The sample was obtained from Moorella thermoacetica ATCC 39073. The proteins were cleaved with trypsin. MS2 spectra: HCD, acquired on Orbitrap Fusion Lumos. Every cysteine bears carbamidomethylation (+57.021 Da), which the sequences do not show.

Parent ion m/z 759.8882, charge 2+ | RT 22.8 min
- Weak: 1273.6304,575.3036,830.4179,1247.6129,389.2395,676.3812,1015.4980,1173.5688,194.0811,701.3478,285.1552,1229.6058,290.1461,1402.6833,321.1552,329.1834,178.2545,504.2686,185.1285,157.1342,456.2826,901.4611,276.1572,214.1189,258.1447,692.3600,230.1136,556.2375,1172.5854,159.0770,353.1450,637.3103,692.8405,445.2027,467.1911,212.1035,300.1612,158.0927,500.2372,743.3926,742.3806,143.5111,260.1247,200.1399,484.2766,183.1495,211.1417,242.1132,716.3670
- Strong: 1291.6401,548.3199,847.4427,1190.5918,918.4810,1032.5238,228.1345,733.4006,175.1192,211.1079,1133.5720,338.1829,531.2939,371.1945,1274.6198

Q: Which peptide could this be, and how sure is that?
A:
1) VQTGTNANGQPIYR: 0.99

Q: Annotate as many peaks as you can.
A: 175.1192: y1+, 338.1829: y2+, 548.3199: y4+, 676.3812: y5+, 733.4006: y6+, 847.4427: y7+, 918.4810: y8+, 1032.5238: y9+, 1133.5720: y10+, 1190.5918: y11+, 1291.6401: y12+, 228.1345: b2+, 329.1834: b3+, 158.0927: y1-NH3+, 321.1552: y2-NH3+, 531.2939: y4-NH3+, 716.3670: y6-NH3+, 830.4179: y7-NH3+, 901.4611: y8-NH3+, 1015.4980: y9-NH3+, 1172.5854: y11-H2O+, 1173.5688: y11-NH3+, 1273.6304: y12-H2O+, 1274.6198: y12-NH3+, 1402.6833: y13-NH3+, 701.3478: y13-H2O++, 211.1079: b2-NH3+, 200.1399: a2+, 159.0770: internal TG, 212.1035: internal QT-H2O, 230.1136: internal QT, 242.1132: internal TGT-H2O, 260.1247: internal TGT

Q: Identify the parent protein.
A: DUF1659 domain-containing protein (Moth_1793, Q2RHJ5), residues 16 to 29 (shared; other genes: 1).

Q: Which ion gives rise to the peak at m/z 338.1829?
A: Identity of m/z 338.1829: y2+ - the last 2 residues (YR), charge 1+.

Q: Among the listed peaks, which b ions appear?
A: b2 and b3.